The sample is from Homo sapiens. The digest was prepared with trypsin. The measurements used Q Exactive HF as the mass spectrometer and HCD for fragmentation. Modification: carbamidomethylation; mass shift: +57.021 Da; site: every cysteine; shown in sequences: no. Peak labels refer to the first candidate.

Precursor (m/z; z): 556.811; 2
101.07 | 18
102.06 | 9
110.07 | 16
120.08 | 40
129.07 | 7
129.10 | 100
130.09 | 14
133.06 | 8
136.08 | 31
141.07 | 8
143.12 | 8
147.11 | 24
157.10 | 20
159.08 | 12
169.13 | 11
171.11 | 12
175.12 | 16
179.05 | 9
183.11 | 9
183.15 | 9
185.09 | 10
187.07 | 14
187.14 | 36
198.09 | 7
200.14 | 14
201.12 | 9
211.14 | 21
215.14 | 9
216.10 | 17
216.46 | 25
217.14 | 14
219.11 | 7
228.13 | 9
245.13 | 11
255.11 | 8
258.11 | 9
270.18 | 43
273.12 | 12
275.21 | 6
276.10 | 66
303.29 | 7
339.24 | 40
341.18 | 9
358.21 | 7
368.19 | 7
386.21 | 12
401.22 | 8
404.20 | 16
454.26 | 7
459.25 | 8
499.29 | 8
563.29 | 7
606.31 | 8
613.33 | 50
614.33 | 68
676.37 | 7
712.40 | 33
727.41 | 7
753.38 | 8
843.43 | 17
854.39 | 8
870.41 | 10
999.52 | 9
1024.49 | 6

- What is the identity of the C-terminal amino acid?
  The residue is lysine (K).

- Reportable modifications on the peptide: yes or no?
  Nope.

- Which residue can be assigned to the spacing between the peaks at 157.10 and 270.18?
  Delta = 113.08; match: leucine or isoleucine (L/I) (residue mass 113.08).

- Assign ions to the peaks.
  147.11 (y1 +K), 459.25 (y5), 613.33 (y7 +GP), 712.40 (y8 +V), 843.43 (y9 +M), 157.10 (b2 +GV), 270.18 (b3 +L), 401.22 (b4 +M), 130.09 (y1-NH3), 129.10 (a2), 198.09 (internal GTG-H2O), 216.10 (internal GTG)

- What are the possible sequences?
  GVLMVGPPGTGK (prob. 0.99)

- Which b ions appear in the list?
  b2, b3 and b4.

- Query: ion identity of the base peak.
  Assignment for m/z 129.10: a2, i.e. the first 2 residues (GV), charge 1+, minus CO.